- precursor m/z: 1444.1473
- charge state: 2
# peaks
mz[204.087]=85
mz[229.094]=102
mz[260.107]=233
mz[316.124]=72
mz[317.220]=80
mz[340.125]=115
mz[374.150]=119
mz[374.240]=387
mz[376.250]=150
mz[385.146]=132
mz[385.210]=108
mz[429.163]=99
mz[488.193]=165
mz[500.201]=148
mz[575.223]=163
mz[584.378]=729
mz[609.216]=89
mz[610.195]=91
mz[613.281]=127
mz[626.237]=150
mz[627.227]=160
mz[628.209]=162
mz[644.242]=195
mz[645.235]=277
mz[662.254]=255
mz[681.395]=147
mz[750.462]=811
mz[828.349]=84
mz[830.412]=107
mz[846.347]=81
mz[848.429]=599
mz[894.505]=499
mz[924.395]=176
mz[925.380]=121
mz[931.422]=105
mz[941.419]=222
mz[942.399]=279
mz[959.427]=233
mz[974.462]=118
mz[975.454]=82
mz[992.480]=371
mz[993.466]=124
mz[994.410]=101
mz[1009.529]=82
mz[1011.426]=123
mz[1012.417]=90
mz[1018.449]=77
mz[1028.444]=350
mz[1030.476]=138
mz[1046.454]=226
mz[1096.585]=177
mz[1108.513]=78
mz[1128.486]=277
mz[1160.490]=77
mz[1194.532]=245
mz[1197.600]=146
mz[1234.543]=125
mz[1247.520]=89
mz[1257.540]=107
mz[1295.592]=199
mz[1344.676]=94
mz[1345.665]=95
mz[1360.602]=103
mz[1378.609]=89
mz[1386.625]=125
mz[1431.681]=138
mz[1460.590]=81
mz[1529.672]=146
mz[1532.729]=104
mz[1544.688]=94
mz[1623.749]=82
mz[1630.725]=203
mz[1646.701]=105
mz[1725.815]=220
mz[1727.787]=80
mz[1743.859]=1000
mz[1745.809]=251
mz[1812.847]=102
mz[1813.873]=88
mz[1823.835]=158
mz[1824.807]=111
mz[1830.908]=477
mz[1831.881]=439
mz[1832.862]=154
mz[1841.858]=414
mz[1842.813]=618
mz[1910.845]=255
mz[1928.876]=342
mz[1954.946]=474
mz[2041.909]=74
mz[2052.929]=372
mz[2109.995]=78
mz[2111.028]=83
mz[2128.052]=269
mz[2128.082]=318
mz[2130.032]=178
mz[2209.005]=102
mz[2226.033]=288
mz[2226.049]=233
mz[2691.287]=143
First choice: MQNNSSPSISPNTSFTSDGSPS[+79.9663]PLGGIK
Probability correct: 99%
Chemical formula: C117H188N33O48PS; Theoretical neutral mass: 2886.2743 Da; Error: +2.0 ppm; Share of listed intensity explained: 60%; Observed mass: 2886.280 Da
Peak identities: internal-NN 229.094, b2+ 260.107, internal-NNS 316.124, y3+ 317.220, b3+ 374.150, y4+ 374.240, internal-SPSI 385.210, b4+ 488.193, b5+ 575.223, y6+ 584.378, b6-H2O+ 644.242, b6-NH3+ 645.235, b6+ 662.254, y8-H3PO4+ 750.462, y8-H2O+ 830.412, b8+ 846.347, y8+ 848.429, y10-H3PO4+ 894.505, b9-H2O+ 941.419, b9-NH3+ 942.399, b9+ 959.427, y10-H2O+ 974.462, y10-NH3+ 975.454, y10+ 992.480, y11-H3PO4+ 1009.529, b10-H2O+ 1028.444, b10+ 1046.454, y12-H3PO4+ 1096.585, y12+ 1194.532, y13-H3PO4+ 1197.600, b12+ 1257.540, y13+ 1295.592, y14-H3PO4+ 1344.676, y27++ 1378.609, y15+ 1529.672, y16-H3PO4+ 1532.729, y16+ 1630.725, y18-H3PO4+ 1743.859, y18-H2O+ 1823.835, y18-NH3+ 1824.807, y19-H3PO4+ 1830.908, y18+ 1841.858, y19-H2O+ 1910.845, y19+ 1928.876, y20+ 2041.909, y22-H3PO4+ 2128.052, y22-NH3+ 2209.005, y22+ 2226.033

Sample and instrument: Organism: Homo sapiens. Peptides were produced with trypsin as the protease. The mass spectrometer used for acquisition was Q Exactive HF-X. These are deconvoluted peaks, so an ion of higher charge, the precursor included, can appear at its 1+ m/z.